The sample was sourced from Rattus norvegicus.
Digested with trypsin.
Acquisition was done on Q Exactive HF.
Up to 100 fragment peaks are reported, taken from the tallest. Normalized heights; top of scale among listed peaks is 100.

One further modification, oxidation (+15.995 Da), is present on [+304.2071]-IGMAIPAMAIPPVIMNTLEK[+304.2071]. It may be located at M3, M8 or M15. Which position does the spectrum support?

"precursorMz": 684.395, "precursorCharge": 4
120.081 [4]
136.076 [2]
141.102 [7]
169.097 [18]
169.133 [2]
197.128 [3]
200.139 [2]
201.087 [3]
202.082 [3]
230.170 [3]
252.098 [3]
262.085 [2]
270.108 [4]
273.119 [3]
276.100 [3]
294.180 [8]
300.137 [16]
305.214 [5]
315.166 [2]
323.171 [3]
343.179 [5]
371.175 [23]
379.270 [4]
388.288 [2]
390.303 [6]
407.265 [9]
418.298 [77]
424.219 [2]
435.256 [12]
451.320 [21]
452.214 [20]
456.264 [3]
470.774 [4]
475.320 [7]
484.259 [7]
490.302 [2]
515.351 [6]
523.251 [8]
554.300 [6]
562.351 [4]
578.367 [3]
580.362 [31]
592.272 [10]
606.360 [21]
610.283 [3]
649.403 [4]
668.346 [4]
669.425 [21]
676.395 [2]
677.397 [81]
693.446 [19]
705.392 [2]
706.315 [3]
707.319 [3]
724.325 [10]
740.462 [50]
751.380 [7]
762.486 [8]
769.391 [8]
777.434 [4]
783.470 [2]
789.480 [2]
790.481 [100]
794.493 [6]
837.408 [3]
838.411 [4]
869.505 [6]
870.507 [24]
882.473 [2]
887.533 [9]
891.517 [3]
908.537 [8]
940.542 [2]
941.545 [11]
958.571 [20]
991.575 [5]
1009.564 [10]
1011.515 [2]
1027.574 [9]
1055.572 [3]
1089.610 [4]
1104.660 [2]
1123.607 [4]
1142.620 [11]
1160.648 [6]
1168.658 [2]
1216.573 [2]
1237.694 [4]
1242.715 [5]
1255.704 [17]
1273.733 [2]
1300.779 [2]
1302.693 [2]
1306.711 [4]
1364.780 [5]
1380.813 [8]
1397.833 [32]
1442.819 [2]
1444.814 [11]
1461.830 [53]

b9+ at 1160.648, y9+ at 1364.780 and y10+ at 1461.830 can be matched with the modification on M15, but not with it on M8. Ion evidence (b4+ at 677.397, b5+ at 790.481 and y10+ at 1461.830) fits M15, not M3. [+304.2071]-IGMAIPAMAIPPVIM[+15.9949]NTLEK[+304.2071], modified at M15.

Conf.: high, 99%
Fragment assignments:
m/z 790.481: b5+
m/z 677.397: b4+
m/z 418.298: b1+
m/z 1461.830: y10+
m/z 1397.833: y10-CH4SO+
m/z 580.362: y2+
m/z 371.175: int PAMA
m/z 451.320: y1+
m/z 606.360: b3+
m/z 958.571: b7+
m/z 693.446: y3+
m/z 169.097: int PA
m/z 300.137: int PAM
m/z 1444.814: y10-NH3+
m/z 407.265: int IPPV
m/z 887.533: b6+
m/z 294.180: int PPV
m/z 762.486: a5+
m/z 908.537: y5+
m/z 141.102: int PA-CO
m/z 484.259: int PAMAI
m/z 475.320: b2+
m/z 794.493: y4+
m/z 390.303: a1+
m/z 1160.648: b9+
m/z 554.300: int PPVIM[+15.9949]
m/z 991.575: y6-CH4SO+
m/z 1364.780: y9+
m/z 305.214: tag ion
m/z 668.346: int PPVIM[+15.9949]N
m/z 649.403: a4+
m/z 1089.610: b8+
m/z 562.351: y2-H2O+
m/z 578.367: a3+
m/z 1055.572: y6+
m/z 197.128: int PV
m/z 891.517: y5-NH3+
m/z 1104.660: y7-CH4SO+
m/z 1168.658: y7+
m/z 1273.733: b10+
m/z 1300.779: y9-CH4SO+
m/z 169.133: int PV-CO
m/z 262.085: int M[+15.9949]N